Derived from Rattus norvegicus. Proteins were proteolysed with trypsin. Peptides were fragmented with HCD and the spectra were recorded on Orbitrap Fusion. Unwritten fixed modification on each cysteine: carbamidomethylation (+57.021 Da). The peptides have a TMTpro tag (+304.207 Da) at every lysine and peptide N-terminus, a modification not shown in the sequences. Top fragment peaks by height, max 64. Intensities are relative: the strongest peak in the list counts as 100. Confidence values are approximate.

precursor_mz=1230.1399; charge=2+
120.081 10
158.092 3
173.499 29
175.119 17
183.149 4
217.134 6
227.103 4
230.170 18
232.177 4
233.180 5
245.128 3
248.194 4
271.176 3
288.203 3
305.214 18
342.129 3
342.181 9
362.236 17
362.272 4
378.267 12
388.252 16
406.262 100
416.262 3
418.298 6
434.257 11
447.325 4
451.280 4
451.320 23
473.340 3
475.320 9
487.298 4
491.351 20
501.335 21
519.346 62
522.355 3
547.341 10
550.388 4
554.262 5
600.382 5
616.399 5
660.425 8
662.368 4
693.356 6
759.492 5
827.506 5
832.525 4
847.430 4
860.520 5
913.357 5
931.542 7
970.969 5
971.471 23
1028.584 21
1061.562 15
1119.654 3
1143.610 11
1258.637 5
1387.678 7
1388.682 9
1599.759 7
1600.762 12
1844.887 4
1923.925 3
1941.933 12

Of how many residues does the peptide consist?
Length: 19 residues.

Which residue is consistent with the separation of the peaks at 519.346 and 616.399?
The step is 97.053; proline (P) has residue mass 97.053 and matches it.

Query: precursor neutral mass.
2458.265 Da [(m/z − 1.00728) × 2].

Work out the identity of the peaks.
y1+ +R	175.119
y2+ +I	288.203
y3+ +Q	416.262
y4+ +A	487.298
y5+ +L	600.382
y7+ +NI	827.506
y9+ +SN	1028.584
y10+ +D	1143.610
y11+ +D	1258.637
y12+ +E	1387.678
y14+ +PD	1599.759
y17++ +PPF	970.969
b1+ +T	406.262
b2+ +L	519.346
b3+ +P	616.399
b5+ +PF	860.520
y1-NH3+	158.092
y2-NH3+	271.176
b2-H2O+	501.335
a1+	378.267
a2+	491.351
a5+	832.525
internal-PF-CO	217.134
internal-PF	245.128
internal-PDE	342.129
internal-PPF	342.181
internal-PPFPD	554.262
imm F	120.081
whole tag	305.214
y12+ 13C	1388.682
y14+ 13C	1600.762

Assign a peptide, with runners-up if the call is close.
TLPPFPDEDDSNNILAQIR
Est. probability: 99%